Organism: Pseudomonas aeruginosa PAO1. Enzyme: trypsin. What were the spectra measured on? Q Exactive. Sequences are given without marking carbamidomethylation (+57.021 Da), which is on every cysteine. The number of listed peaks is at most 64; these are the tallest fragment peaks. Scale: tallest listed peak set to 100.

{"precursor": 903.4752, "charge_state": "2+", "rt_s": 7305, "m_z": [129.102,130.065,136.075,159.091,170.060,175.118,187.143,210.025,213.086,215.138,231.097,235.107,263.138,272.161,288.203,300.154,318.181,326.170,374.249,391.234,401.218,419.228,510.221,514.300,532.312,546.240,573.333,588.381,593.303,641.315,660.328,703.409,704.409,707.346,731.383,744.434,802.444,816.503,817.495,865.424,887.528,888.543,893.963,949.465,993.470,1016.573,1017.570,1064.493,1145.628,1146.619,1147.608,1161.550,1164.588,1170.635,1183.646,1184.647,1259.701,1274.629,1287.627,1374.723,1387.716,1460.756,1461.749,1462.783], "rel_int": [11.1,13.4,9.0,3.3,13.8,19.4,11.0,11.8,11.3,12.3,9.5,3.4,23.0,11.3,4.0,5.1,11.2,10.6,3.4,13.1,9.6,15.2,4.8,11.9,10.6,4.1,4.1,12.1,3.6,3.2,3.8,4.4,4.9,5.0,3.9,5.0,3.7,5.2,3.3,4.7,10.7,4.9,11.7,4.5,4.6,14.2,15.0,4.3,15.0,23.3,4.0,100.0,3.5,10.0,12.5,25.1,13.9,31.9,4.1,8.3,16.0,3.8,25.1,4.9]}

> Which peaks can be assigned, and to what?
y1 at 175.12, y5 at 593.30, y6 at 707.35, y8 at 949.47, y9 at 1064.49, y10 at 1161.55, y11 at 1274.63, y12 at 1387.72, b2 at 215.14, b3 at 272.16, b4 at 419.23, b5 at 532.31, b4-H2O at 401.22, b5-H2O at 514.30, a2 at 187.14, a4 at 391.23, internal LGF at 318.18, internal LPD at 326.17, imm. Y at 136.08

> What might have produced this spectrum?
TLGFILPDLENPSYAR 99%
Probable co-eluting peptide: ETISDLEEALDTLKAR [z=2] - b2 at 231.10, y3 at 374.25, b5 at 546.24, y5 at 588.38, y6 at 703.41, y8 at 887.53, y9 at 1016.57, y13 at 1460.76